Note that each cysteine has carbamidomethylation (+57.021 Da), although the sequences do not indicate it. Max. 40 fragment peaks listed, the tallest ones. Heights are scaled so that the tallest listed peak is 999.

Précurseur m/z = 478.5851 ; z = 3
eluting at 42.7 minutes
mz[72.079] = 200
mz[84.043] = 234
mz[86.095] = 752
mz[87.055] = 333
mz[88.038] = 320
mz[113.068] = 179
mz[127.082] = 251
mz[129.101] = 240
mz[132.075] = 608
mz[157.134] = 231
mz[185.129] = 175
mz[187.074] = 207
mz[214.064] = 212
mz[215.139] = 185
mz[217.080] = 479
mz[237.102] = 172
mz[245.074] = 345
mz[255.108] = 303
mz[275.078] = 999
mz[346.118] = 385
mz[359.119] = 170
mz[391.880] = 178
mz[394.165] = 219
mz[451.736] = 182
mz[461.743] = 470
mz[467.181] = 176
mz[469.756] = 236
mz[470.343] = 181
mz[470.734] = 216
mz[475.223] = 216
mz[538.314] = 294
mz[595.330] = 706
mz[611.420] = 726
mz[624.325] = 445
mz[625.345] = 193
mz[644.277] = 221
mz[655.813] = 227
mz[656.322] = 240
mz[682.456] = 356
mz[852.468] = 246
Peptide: DENSKFENPILK
Est. probability: 75%
Neutral mass: 1432.733 Da
Assigned peaks:
mz[72.079] = 200 ?
mz[84.043] = 234 Imm-E-H2O
mz[86.095] = 752 Imm-L/I
mz[87.055] = 333 Imm-N
mz[88.038] = 320 a(1)
mz[113.068] = 179 ?
mz[127.082] = 251 ?
mz[129.101] = 240 y(1)-H2O
mz[132.075] = 608 ?
mz[157.134] = 231 ?
mz[185.129] = 175 ?
mz[187.074] = 207 ?
mz[214.064] = 212 ?
mz[215.139] = 185 ?
mz[217.080] = 479 a(2)
mz[237.102] = 172 ?
mz[245.074] = 345 b(2)
mz[255.108] = 303 ?
mz[275.078] = 999 ?
mz[346.118] = 385 ?
mz[359.119] = 170 b(3)
mz[391.880] = 178 ?
mz[394.165] = 219 ?
mz[451.736] = 182 ?
mz[461.743] = 470 ?
mz[467.181] = 176 ?
mz[469.756] = 236 ?
mz[470.343] = 181 y(4)
mz[470.734] = 216 ?
mz[475.223] = 216 ?
mz[538.314] = 294 y(9)(2+)
mz[595.330] = 706 y(10)(2+)
mz[611.420] = 726 ?
mz[624.325] = 445 ?
mz[625.345] = 193 ?
mz[644.277] = 221 ?
mz[655.813] = 227 ?
mz[656.322] = 240 ?
mz[682.456] = 356 ?
mz[852.468] = 246 ?

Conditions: Origin (species): Morus alba. Sample details: material: suspension culture cells; extract: total protein, phenol extraction, tryptic digest. Enzyme: trypsin. Instrument: 6550 iFunnel Q-TOF LC/MS, CID.